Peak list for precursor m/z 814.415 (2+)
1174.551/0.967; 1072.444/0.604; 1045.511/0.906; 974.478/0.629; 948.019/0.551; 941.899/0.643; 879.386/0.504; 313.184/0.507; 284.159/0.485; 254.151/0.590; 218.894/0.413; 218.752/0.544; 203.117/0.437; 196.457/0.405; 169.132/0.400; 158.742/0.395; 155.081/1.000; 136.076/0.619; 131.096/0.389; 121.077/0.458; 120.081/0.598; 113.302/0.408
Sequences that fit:
  GPVSLEALEAELEDR	90%
Calculated monoisotopic mass: 1626.8101 Da | Intensity explained: 37% | Bonds covered: 5 of 14 | Protein: Uncharacterized protein (LOC112278426, A9S7R2) | Measured neutral mass: 1626.815 Da | Order taken from the database: G1-P2, S4-L5, L8-R15
Fragment ions:
ion	m/z
b2	155.081
b3	254.151
int(PVS)	284.159
y8	974.478
y9	1045.511
y10	1174.551

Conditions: Sampled organism(s): Physcomitrium patens. Conditions of this sample: material: protonema; treatment: low light; mixed genotypes: wild type background (plastid roGFP2 sensor line) and gr1 knockout. enzyme=trypsin. Mass spectrometer Q Exactive, fragmentation HCD.